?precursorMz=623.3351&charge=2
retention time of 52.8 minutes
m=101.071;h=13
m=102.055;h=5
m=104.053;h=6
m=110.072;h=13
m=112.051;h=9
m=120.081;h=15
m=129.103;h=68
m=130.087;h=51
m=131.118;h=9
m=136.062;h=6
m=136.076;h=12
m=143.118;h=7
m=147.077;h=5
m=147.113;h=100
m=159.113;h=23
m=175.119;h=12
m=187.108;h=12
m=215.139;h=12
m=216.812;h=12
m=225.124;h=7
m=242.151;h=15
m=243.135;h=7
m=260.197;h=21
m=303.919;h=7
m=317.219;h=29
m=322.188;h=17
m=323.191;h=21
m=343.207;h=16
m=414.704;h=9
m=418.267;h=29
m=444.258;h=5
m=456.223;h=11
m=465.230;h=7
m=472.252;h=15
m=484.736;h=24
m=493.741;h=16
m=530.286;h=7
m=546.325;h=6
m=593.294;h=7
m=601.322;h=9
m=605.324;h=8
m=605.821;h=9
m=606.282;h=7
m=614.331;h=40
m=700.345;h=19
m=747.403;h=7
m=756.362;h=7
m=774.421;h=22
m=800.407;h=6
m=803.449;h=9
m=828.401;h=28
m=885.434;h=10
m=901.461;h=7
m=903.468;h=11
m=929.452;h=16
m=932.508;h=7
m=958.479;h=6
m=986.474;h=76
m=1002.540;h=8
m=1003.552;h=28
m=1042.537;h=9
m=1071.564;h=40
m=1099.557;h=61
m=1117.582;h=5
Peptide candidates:
- SVREPMQTGIK: 99%
Mods: none; Formula: C52H92N16O17S; Calculated monoisotopic mass: 1244.6547 Da; Organism: Mus musculus; Cleavage: one end was not made by the enzyme; Order taken from the database: S1-V2, P5-M6
Ion assignments:
* 147.11 = y1
* 986.47 = b9
* 129.10 = y1-H2O
* 1099.56 = b10
* 130.09 = y1-NH3
* 1071.56 = a10
* 614.33 = prec-H2O^2
* 317.22 = y3
* 418.27 = y4
* 828.40 = b7
* 484.74 = b9-H2O^2
* 159.11 = a2
* 774.42 = y7
* 260.20 = y2
* 700.35 = b6
* 929.45 = b8
* 493.74 = b9^2
* 343.21 = b3
* 472.25 = b4
* 101.07 = imm(Q)
* 187.11 = b2
* 456.22 = b8-H2O^2
* 903.47 = y8
* 1042.54 = y9-NH3
* 414.70 = b7^2
* 901.46 = a8
* 530.29 = y9^2
* 465.23 = b8^2
* 800.41 = a7
* 104.05 = imm(M)
* 546.33 = y5
* 958.48 = a9
* 102.06 = imm(E)
* 444.26 = a4

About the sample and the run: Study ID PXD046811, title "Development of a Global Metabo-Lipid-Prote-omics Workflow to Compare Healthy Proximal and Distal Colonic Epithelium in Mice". Organism(s): Mus musculus. Sample details: genotype: wild type; health: healthy. Proteins were digested with trypsin. Precursors were fragmented using HCD; instrument: Q Exactive HF-X.